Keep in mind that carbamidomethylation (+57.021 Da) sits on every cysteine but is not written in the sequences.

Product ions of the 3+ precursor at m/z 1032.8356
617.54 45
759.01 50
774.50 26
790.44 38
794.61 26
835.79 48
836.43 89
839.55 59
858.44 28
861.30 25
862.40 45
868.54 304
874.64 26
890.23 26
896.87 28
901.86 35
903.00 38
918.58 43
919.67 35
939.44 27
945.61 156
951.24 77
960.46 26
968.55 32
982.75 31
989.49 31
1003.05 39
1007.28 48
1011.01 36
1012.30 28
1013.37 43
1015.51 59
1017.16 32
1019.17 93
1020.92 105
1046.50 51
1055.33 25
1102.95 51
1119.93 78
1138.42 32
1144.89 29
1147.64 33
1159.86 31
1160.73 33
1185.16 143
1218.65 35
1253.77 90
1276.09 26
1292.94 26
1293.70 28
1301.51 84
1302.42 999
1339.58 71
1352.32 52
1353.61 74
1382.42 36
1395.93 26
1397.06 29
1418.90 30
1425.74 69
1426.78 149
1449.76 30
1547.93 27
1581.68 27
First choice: FVFTPHMEAECLSESTALQKELQLCK - 98%
PTMs: only the fixed ones
Theoretical neutral mass: 3095.4766 Da
Taxon: Mus musculus
Observed mass: 3095.485 Da
Order not fixed by the main ion series: F1-V2, P5-E8, E10-S13, S15-L18, L22-K26
Fragment ions:
y13++ 774.50
y6 790.44
y22+++ 868.54
y7 918.58
y16-H2O++ 945.61
b8 989.49
y17++ 1019.17
y8 1046.50
b21++ 1218.65
y22++ 1301.51
y23++ 1352.32
y12 1418.90
y24++ 1425.74
y13 1547.93

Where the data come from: This one is from Mus musculus. Experimental condition: strain: 4T1; material: extracellular vesicles; treatment: vehicle (cremophor); time: 72 h; medium: EV-depleted medium with 5% FBS. What were the spectra measured on? LTQ Orbitrap Elite. Fragment masses are of low resolution, good to about 0.5 m/z.